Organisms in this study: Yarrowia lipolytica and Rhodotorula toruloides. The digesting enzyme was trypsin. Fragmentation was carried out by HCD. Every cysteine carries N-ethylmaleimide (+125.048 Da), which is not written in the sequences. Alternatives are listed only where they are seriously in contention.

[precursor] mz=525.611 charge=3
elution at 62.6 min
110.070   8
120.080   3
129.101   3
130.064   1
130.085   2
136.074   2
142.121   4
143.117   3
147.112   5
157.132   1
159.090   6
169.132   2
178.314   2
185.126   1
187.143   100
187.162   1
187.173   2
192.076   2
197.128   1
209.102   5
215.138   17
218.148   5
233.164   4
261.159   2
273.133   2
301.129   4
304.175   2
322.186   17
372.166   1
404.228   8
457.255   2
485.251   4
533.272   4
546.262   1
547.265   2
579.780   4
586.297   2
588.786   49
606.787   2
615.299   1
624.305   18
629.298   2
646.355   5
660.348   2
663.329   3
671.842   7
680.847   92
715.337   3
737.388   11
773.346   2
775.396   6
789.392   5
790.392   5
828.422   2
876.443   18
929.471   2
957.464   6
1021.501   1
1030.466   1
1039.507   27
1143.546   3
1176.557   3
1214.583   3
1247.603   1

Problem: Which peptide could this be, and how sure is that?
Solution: TILAHYTELEWAK [secure, 99%]

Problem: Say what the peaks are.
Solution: a2 (187.143) | y11²⁺ (680.847) | y9²⁺ (588.786) | y8 (1039.507) | y10²⁺ (624.305) | y7 (876.443) | b2 (215.138) | LAH internal (322.186) | y12²⁺ (737.388) | Imm-H (110.070) | y3 (404.228) | y11-H2O²⁺ (671.842) | y6 (775.396) | Imm-W (159.090) | y2 (218.148) | AH internal (209.102) | y5 (646.355) | y1 (147.112) | HY internal (301.129) | LAHY internal (485.251) | y4 (533.272) | y9-H2O²⁺ (579.780) | y1-H2O (129.101) | y9 (1176.557) | y1-NH3 (130.085) | HY-CO internal (273.133) | Imm-Y (136.074) | b10²⁺ (586.297) | b8 (929.471) | AHY internal (372.166) | b2-H2O (197.128) | LA-CO internal (157.132) | y10-H2O²⁺ (615.299) | y10 (1247.603) | LA internal (185.126) | y8-H2O (1021.501)

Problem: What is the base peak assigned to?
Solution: m/z: 187.143 | Ion: a2 | Description: the first 2 residues (TI), charge 1+, minus CO

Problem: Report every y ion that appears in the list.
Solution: y1, y2, y3, y4, y5, y6, y7, y8, y9, y10, y11 and y12.

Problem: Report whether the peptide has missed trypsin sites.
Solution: No.